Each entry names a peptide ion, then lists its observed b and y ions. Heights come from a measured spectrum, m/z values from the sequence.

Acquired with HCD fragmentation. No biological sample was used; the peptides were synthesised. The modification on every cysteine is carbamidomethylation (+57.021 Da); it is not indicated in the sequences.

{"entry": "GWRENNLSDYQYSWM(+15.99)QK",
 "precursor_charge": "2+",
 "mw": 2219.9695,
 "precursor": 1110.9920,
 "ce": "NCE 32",
 "peak_list": [[1072.481, 100, "b9"], [422.207, 40, "y3"], [1363.603, 38, "b11"], [1526.666, 34, "b12"], [1613.698, 32, "b13"], [695.318, 23, "y5"], [870.422, 23, "b7"], [1235.544, 23, "b10"], [275.171, 22, "y2"], [1799.777, 22, "b14"], [608.286, 19, "y4"], [957.454, 18, "b8"], [858.381, 14, "y6"], [147.113, 12, "y1"], [1149.503, 12, "y8"], [757.338, 11, "b6"], [643.295, 9, "b5"], [400.209, 8, "b3"], [529.252, 6, "b4"], [536.744, 5, "b9++"], [763.837, 5, "b12++"], [986.440, 5, "y7"], [1351.562, 5, "y10"], [1946.813, 5, "b15"], [244.108, 4, "b2"], [682.305, 4, "b11++"], [1264.530, 4, "y9"], [807.353, 3, "b13++"]]}

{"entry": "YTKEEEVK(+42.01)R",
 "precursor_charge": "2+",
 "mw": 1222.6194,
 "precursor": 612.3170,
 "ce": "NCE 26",
 "peak_list": [[480.261, 100, "y7++"], [831.421, 54, "y6"], [530.785, 42, "y8++"], [702.378, 32, "y5"], [959.516, 27, "y7"], [522.256, 12, "b4"], [573.336, 12, "y4"], [265.118, 11, "b2"], [393.213, 8, "b3"], [444.293, 8, "y3"], [175.119, 7, "y1"], [345.224, 5, "y2"], [651.298, 4, "b5"], [1049.515, 4, "b8"], [780.341, 3, "b6"], [1060.563, 3, "y8"], [879.409, 2, "b7"]]}

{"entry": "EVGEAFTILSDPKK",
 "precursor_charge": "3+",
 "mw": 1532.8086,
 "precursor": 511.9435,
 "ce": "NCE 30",
 "peak_list": [[687.404, 100, "y6"], [372.261, 92, "y3"], [574.320, 70, "y5"], [901.535, 55, "y8"], [800.488, 50, "y7"], [147.113, 46, "y1"], [560.324, 40, "y10++"], [653.356, 40, "y12++"], [524.805, 20, "y9++"], [487.287, 16, "y4"], [229.118, 14, "b2"], [344.205, 14, "y6++"], [451.271, 14, "y8++"], [1048.604, 10, "y9"], [400.747, 8, "y7++"], [624.845, 7, "y11++"], [275.208, 5, "y2"], [1119.641, 5, "y10"], [186.634, 4, "y3++"], [286.140, 4, "b3"]]}

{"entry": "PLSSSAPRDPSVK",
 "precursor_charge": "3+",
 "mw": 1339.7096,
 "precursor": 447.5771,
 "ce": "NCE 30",
 "peak_list": [[430.266, 100, "y4"], [565.794, 51, "y11++"], [147.113, 35, "y1"], [622.336, 26, "y12++"], [211.144, 22, "b2"], [246.181, 12, "y2"], [456.233, 12, "b9++"], [798.447, 12, "y7"], [548.275, 9, "b11++"], [522.278, 8, "y10++"], [956.516, 8, "y9"], [298.176, 6, "b3"], [478.762, 5, "y9++"], [333.213, 4, "y3"], [435.246, 2, "y8++"], [869.484, 2, "y8"], [1043.548, 2, "y10"], [1095.543, 2, "b11"], [1130.580, 2, "y11"]]}

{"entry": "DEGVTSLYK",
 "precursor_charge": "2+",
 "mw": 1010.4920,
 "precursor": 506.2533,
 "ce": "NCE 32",
 "peak_list": [[767.430, 100, "y7"], [611.340, 63, "y5"], [245.077, 54, "b2"], [302.098, 38, "b3"], [310.176, 29, "y2"], [510.292, 18, "y4"], [710.408, 11, "y6"], [147.113, 10, "y1"], [423.260, 8, "y3"], [401.167, 2, "b4"]]}

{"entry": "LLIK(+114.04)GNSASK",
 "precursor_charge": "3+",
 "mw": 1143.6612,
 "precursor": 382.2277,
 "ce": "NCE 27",
 "peak_list": [[563.278, 100, "y6"], [459.754, 83, "y8++"], [227.175, 52, "b2"], [805.416, 51, "y7"], [403.212, 34, "y7++"], [234.145, 26, "y2"], [392.214, 17, "y4"], [516.296, 17, "y9++"], [147.113, 13, "y1"], [305.182, 9, "y3"], [506.257, 9, "y5"], [918.500, 3, "y8"], [196.611, 2, "y4++"], [340.259, 2, "b3"]]}

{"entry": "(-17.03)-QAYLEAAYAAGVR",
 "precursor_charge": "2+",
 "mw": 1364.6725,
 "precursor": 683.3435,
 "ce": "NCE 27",
 "peak_list": [[778.421, 100, "y8"], [707.383, 62, "y7"], [636.346, 60, "y6"], [907.463, 56, "y9"], [459.224, 41, "b4"], [588.266, 36, "b5"], [473.283, 35, "y5"], [659.304, 34, "b6"], [730.341, 22, "b7"], [402.246, 19, "y4"], [331.209, 18, "y3"], [346.140, 18, "b3"], [175.119, 8, "y1"], [1020.547, 6, "y10"], [893.404, 5, "b8"], [274.187, 4, "y2"], [510.777, 4, "y10++"], [964.441, 3, "b9"]]}

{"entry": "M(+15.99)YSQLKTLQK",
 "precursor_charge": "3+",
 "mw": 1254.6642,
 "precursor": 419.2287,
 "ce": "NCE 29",
 "peak_list": [[473.290, 100, "y8++"], [489.303, 90, "y4"], [147.113, 86, "y1"], [617.398, 48, "y5"], [275.171, 35, "y2"], [730.482, 32, "y6"], [554.822, 28, "y9++"], [388.255, 26, "y3"], [309.203, 18, "y5++"], [311.106, 12, "b2"], [365.745, 12, "y6++"], [945.573, 4, "y8"], [434.715, 3, "b7++"]]}

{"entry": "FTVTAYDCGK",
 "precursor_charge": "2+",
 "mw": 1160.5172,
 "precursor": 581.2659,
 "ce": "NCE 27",
 "peak_list": [[814.340, 100, "y7"], [913.408, 73, "y8"], [713.292, 48, "y6"], [249.123, 40, "b2"], [642.255, 35, "y5"], [1014.456, 14, "y9"], [364.165, 13, "y3"], [479.192, 11, "y4"], [449.239, 5, "b4"], [457.208, 5, "y8++"], [204.134, 2, "y2"], [348.192, 2, "b3"], [407.674, 2, "y7++"], [520.277, 2, "b5"], [147.113, 1, "y1"]]}